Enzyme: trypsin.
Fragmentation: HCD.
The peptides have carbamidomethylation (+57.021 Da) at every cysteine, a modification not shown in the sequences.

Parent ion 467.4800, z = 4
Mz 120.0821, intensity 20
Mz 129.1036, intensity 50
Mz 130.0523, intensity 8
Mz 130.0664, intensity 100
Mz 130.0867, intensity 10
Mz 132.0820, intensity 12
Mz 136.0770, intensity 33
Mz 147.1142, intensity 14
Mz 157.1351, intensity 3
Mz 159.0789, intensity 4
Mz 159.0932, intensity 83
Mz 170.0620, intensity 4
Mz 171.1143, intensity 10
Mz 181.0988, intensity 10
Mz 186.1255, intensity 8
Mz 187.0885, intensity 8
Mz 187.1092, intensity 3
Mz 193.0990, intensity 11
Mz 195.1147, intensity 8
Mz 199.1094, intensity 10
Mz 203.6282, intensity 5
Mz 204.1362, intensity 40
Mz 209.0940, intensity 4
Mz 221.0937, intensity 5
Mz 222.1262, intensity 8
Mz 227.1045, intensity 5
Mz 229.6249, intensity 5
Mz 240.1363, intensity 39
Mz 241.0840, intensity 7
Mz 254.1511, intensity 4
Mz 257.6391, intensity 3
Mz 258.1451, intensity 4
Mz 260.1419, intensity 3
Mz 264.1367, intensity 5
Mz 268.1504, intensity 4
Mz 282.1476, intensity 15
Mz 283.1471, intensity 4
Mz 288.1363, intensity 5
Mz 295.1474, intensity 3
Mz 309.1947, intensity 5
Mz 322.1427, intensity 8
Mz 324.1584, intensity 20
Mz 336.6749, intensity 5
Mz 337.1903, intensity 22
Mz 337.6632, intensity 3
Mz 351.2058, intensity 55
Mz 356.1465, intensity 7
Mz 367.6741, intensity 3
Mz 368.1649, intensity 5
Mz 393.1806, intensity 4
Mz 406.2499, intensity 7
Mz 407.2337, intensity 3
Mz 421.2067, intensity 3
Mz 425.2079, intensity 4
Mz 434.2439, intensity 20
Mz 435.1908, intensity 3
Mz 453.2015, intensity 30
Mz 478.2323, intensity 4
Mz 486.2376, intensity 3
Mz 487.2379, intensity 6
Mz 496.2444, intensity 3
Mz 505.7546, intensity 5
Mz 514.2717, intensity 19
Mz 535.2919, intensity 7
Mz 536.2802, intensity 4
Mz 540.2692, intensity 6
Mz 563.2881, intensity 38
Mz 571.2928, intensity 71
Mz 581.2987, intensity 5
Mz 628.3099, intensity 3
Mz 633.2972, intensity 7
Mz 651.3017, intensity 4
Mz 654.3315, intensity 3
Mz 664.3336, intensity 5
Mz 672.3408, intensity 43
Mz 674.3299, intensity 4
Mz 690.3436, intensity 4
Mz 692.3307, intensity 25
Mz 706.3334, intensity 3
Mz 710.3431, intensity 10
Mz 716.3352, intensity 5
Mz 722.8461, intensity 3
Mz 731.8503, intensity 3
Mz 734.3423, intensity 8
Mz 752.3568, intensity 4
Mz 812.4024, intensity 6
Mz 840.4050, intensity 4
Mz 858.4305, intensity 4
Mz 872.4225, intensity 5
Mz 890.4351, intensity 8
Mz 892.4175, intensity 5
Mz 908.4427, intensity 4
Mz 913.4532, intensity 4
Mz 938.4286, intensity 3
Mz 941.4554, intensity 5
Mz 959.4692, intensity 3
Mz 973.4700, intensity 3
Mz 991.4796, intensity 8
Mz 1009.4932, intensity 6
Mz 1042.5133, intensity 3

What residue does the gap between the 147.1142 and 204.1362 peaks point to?
They sit 57.0220 apart, and that matches glycine (G) (residue mass 57.0215).

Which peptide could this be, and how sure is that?
EKPPEEPTTWTGYFGK - confident

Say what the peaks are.
  159.0932 immonium W
  571.2928 y_5
  351.2058 y_3
  129.1036 y_1-H2O
  672.3408 y_6
  204.1362 y_2
  240.1363 b_2-H2O
  563.2881 b_5-H2O
  136.0770 immonium Y
  453.2015 int. PPEE
  692.3307 b_6-H2O
  337.1903 b_3-H2O
  120.0821 immonium F
  434.2439 b_4-H2O
  324.1584 int. PPE
  514.2717 y_4
  282.1476 b_5-H2O++
  147.1142 y_1
  193.0990 int. GY-CO
  130.0867 y_1-NH3
  199.1094 int. PT
  181.0988 int. PT-H2O
  710.3431 b_6
  171.1143 int. PT-CO
  195.1147 int. PP
  322.1427 int. TGY
  890.4351 b_8-H2O
  186.1255 y_2-H2O
  991.4796 b_9-H2O
  356.1465 int. PEE
  1009.4932 b_9
  227.1045 int. PE
  941.4554 y_8-H2O
  288.1363 int. TW
  221.0937 int. GY
  368.1649 int. GYF
  336.6749 y_6++
  581.2987 b_5
  840.4050 y_7-H2O
  858.4305 y_7
  908.4427 b_8
  159.0789 int. TG
  651.3017 int. PPEEPT
  258.1451 b_2
  209.0940 int. PE-H2O
  959.4692 y_8
  654.3315 y_6-H2O
  486.2376 int. PTTW
  260.1419 int. TW-CO
  187.1092 y_2-NH3
  1042.5133 y_9-H2O
  257.6391 y_4++
  496.2444 b_9-H2O++

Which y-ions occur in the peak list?
y1, y2, y3, y4, y5, y6, y7 and y8.

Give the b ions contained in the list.
b2, b5, b6, b8 and b9.

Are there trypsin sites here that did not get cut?
None.

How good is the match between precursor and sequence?
The mass error is +3.9 ppm, as the calculated m/z is 467.4782.